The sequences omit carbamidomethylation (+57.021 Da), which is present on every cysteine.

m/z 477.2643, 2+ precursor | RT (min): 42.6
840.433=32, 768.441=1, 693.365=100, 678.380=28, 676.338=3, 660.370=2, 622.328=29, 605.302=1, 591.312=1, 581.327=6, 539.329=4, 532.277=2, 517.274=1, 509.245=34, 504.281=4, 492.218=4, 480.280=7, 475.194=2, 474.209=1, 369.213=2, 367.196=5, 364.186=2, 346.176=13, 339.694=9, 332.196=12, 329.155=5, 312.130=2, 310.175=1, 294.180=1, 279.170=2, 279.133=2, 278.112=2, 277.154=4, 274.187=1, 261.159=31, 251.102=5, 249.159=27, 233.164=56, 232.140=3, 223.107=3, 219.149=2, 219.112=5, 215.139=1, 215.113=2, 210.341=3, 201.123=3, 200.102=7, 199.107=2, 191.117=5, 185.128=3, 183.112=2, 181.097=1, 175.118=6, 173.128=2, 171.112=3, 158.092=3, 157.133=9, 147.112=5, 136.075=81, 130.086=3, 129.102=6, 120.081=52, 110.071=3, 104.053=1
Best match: IFAIYNGR (secure)
Modified residues: none
Molecular formula: C45H68N12O11
Theoretical neutral mass: 952.5131 Da
Precursor mass error: +1.0 ppm
Backbone bonds with an ion: 6 of 7
Observed mass: 952.514 Da
Fragment assignments: Imm-F = 120.081, Imm-Y = 136.075, int AI-CO = 157.133, y1-NH3 = 158.092, y1 = 175.118, int AI = 185.128, int FA-CO = 191.117, y2-NH3 = 215.113, int FA = 219.112, y2 = 232.140, a2 = 233.164, int IY-CO = 249.159, b2 = 261.159, int IY = 277.154, int YN = 278.112, y3-NH3 = 329.155, b3 = 332.196, y4-NH3 = 492.218, y4 = 509.245, y5-NH3 = 605.302, y5 = 622.328, y6-NH3 = 676.338, y6 = 693.365, y7 = 840.433

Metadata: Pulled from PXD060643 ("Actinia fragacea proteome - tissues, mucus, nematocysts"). The biological material was derived from Actinia fragacea. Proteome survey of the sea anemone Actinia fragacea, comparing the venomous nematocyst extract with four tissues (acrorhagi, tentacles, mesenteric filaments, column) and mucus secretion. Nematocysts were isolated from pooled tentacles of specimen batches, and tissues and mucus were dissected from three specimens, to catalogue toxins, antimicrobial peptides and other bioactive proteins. Sample conditions: material: nematocysts; extract: SDT buffer protein extract, trypsin digest. The sample was digested using trypsin. Acquisition was done on Q Exactive HF.